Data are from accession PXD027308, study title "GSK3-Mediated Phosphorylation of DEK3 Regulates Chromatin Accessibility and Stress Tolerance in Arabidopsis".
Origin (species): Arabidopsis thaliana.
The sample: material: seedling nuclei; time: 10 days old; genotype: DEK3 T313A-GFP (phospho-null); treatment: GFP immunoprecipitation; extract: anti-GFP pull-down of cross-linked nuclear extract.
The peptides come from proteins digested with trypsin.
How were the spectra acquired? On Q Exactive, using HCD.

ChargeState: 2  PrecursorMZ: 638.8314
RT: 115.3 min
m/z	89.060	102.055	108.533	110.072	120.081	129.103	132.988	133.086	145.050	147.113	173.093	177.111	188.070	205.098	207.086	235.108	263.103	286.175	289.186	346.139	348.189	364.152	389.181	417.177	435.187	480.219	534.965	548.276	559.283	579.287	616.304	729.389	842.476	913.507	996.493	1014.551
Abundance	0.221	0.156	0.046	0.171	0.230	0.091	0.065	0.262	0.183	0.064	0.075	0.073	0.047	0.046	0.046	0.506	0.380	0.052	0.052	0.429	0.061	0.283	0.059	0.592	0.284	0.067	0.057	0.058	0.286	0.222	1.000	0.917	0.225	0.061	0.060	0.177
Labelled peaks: 147.113 y1 | 348.189 y4 | 559.283 y6 | 616.304 y7 | 729.389 y8 | 842.476 y9 | 913.507 y10 | 1014.551 y11 | 263.103 b2 | 364.152 b3 | 435.187 b4 | 548.276 b5 | 129.103 y1-H2O | 346.139 b3-H2O | 417.177 b4-H2O | 235.108 a2 | 173.093 internal TA | 286.175 internal TAI | 120.081 immonium F
Leading candidate: DFTAIIGPNGSGK, 99%
PTMs: none
Formula: C56H89N15O19
Bond coverage: 8 of 12
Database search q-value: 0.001
Residues the ladder does not order: D1-F2, P8-N9, G10-G12